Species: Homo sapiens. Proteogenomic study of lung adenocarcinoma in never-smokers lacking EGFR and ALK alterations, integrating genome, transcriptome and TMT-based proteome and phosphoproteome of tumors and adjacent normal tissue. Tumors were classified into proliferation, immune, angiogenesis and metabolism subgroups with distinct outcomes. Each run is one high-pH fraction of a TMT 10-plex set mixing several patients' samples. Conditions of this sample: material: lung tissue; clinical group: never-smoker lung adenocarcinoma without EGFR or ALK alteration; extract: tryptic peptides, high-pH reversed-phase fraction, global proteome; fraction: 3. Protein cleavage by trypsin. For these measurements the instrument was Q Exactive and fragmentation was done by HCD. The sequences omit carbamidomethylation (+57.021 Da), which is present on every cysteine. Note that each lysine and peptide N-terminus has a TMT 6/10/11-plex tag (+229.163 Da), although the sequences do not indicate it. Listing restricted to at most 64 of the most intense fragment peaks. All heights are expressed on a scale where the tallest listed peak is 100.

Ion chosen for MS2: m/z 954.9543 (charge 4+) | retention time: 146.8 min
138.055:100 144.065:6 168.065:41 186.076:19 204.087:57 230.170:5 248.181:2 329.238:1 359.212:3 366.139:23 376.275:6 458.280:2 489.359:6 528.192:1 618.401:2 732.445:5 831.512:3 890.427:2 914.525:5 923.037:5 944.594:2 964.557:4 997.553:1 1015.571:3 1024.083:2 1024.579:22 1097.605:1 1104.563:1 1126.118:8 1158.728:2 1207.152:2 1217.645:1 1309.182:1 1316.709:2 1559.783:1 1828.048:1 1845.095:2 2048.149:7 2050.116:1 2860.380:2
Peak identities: y1 +K = 376.28, y2 +L = 489.36, y3 +E = 618.40, y4 +N = 732.45, y5 +V = 831.51, y6 +L = 944.59, y8 +TL = 1158.73, b1 +E = 359.21, b2 +V = 458.28, HexNAc fragment = 138.06, HexNAc fragment = 144.07, HexNAc-2H2O = 168.07, HexNAc-H2O = 186.08, HexNAc = 204.09, HexHexNAc = 366.14, Hex2HexNAc = 528.19, Y0++ = 923.04, Y1++ = 1024.58, Y1+Fuc++ = 1097.61, Y2++ = 1126.12, Y3++ = 1207.15, Y1 = 2048.15, cleaved tag = 230.17
Proposed peptide: EVN[+1971.7189]DTLLVNELK 90%
Modified residues: an N-glycan of composition HexNAc5Hex5Fuc1 on N3; Elemental formula: C152[13C]8H268N22[15N]2O80; Calculated monoisotopic mass: 3815.7850 Da; Precursor mass error: +0.8 ppm; Explained intensity: 91%; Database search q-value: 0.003; Source protein: Periostin (POSTN, Q15063); Position in protein: 597-608; Observed mass: 3815.788 Da